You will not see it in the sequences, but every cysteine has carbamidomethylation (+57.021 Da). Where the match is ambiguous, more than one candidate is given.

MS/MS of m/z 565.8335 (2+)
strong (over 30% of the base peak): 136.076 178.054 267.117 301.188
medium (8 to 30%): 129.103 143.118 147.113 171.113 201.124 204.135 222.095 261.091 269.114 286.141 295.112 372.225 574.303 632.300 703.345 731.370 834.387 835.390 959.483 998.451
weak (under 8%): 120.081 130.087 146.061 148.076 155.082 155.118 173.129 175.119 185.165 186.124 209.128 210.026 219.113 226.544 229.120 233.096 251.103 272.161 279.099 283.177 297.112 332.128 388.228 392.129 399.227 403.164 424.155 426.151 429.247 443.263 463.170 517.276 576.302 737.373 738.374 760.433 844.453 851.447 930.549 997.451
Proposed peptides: unidentified
Observed mass: 1129.652 Da

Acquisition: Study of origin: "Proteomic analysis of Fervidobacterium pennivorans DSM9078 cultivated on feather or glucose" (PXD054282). The origin of the sample is Fervidobacterium pennivorans DSM 9078. Conditions of this sample: strain: DSM 9078; genome: CP003260. Digestion protease: trypsin. The mass spectrometer was Orbitrap Exploris 480.